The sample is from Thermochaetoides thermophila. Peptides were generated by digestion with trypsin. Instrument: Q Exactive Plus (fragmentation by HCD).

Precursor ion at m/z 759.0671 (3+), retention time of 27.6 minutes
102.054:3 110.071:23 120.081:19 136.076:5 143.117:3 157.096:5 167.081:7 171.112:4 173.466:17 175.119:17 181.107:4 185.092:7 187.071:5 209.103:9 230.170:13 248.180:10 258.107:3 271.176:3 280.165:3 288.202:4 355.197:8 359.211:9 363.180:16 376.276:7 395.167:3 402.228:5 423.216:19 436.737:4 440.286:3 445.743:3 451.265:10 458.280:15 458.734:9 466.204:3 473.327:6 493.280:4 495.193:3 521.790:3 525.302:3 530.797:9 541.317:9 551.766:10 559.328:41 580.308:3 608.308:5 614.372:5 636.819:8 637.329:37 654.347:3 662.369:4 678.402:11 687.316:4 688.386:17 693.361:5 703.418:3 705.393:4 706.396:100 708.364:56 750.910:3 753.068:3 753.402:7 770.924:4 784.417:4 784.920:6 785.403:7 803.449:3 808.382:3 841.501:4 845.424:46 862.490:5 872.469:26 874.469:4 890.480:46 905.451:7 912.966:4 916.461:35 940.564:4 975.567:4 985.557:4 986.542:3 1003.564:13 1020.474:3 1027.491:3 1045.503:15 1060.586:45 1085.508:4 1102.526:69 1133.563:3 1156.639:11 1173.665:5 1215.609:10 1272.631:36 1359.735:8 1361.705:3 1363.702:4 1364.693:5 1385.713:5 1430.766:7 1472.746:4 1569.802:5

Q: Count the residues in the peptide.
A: 19 residues long.

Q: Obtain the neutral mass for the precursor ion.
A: It is 2274.179 Da, since (m/z − 1.00728) × 3 gives that value.

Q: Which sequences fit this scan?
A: (+229.16)-EVTFPSLGLGEAHAGEYLR
Confidence in the match: very high

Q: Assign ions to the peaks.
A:
102.054,Imm-E
110.071,Imm-H
120.081,Imm-F
136.076,Imm-Y
143.117,internal LG-CO
157.096,internal PS-CO
167.081,internal PS-H2O
171.112,internal LG
175.119,y1
181.107,internal AH-CO
185.092,internal PS
187.071,internal GE
209.103,internal AH
230.170,whole tag
258.107,internal GEA
271.176,y2-NH3
288.202,y2
355.197,internal PSLG
359.211,b1
395.167,internal GEAH
423.216,y7++
451.265,y3
458.280,b2
458.734,y8++
525.302,internal PSLGLG
541.317,b3-H2O
551.766,y10++
559.328,b3
580.308,y4
608.308,y11++
636.819,y12++
637.329,y5
678.402,a4
688.386,b4-H2O
693.361,y13++
706.396,b4
708.364,y6
753.068,parent-H2O+++
753.402,parent-H2O+++ isotope
784.417,b13++
784.920,b13++ isotope
785.403,y15++
803.449,b5
845.424,y7
862.490,a6
872.469,b6-H2O
890.480,b6
912.966,b16++
916.461,y8
975.567,a7
985.557,b7-H2O
1003.564,b7
1027.491,y9-H2O
1045.503,y9
1060.586,b8
1085.508,y10-NH3
1102.526,y10
1173.665,b9
1215.609,y11
1272.631,y12
1359.735,b11
1385.713,y13
1430.766,b12
1472.746,y14
1569.802,y15
Probably co-isolated: (+229.16)-GVLDNIVTDGMR/2 at m/z 759.91, with y3 363.180, b4 614.372, b6 841.501, y8 905.451, b7 940.564, y9 1020.474, y10 1133.563, b9 1156.639